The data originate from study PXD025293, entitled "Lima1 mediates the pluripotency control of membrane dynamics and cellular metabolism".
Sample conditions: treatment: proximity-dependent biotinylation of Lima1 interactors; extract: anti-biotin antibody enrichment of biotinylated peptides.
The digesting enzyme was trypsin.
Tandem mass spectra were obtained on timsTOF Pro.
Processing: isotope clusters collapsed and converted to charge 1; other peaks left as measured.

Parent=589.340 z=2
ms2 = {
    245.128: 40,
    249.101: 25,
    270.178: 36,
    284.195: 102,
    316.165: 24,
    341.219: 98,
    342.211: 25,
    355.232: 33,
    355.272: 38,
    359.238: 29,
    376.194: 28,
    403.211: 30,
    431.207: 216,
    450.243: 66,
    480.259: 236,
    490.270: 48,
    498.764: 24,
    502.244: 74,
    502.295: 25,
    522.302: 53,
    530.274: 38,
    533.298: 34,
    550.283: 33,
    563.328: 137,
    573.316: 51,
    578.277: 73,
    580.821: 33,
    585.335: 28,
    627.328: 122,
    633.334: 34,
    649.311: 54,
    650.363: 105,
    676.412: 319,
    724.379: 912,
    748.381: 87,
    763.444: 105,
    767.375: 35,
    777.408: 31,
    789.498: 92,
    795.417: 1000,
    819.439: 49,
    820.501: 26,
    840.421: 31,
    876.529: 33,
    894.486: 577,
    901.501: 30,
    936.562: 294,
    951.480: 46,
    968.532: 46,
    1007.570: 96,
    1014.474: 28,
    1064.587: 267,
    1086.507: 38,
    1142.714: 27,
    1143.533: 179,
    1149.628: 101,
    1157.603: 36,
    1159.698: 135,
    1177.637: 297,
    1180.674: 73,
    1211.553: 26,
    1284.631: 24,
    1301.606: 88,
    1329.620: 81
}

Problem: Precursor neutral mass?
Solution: Computed: 1176.665 Da. Method: (m/z − 1.00728) × 2.

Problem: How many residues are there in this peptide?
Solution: Number of residues: 10.

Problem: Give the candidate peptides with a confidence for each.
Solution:
  LGIVAPFWFK (confidence 99%)

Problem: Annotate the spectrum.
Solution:
int PF 245.128
b3 284.195
int APF 316.165
int GIVA 341.219
int PFW 431.207
y3 480.259
int APFW 502.244
int PFWF 578.277
y4 627.328
y5 724.379
y6 795.417
y7 894.486
y8 1007.570
y9 1064.587

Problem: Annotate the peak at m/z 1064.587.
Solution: m/z 1064.587 is labelled y9, which refers to the last 9 residues (GIVAPFWFK), charge 1+.

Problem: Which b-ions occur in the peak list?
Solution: b3.